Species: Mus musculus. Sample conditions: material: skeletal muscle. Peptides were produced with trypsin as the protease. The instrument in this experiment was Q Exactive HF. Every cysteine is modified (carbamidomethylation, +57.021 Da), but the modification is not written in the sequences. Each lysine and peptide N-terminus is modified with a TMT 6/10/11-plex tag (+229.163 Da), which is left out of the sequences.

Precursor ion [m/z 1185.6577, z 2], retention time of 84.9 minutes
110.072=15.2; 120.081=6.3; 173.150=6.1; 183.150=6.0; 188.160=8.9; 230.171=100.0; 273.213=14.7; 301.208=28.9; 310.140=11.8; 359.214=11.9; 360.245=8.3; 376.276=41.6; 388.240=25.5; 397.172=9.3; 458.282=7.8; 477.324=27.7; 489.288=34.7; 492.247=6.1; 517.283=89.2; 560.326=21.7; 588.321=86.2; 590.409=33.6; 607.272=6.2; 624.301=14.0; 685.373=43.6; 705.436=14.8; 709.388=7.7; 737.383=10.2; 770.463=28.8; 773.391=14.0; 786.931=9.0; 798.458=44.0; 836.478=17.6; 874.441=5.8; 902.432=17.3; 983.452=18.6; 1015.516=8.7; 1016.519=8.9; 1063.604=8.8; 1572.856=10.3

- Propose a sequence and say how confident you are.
  ASEAPLPPDSLNIMDITK [almost certain, 99%]

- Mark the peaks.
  {"intact tag": 230.17, "b3": 517.28, "b4": 588.32, "b6": 798.46, "b5": 685.37, "y1": 376.28, "a3": 489.29, "y3": 590.41, "b1": 301.21, "a6": 770.46, "y2": 477.32, "b2": 388.24, "a4": 560.33, "y5": 836.48, "y4": 705.44, "a1": 273.21, "int PPDSLN": 624.30, "int PPD": 310.14, "y12": 1572.86, "int PPDS": 397.17, "y12²⁺": 786.93, "y7": 1063.60, "a2": 360.25}

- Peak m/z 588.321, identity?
  Ion: b4. m/z: 588.321. Corresponds to the first 4 residues (ASEA), charge 1+.

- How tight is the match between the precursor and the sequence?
  A theoretical m/z of 1185.6532 puts the error at +3.8 ppm.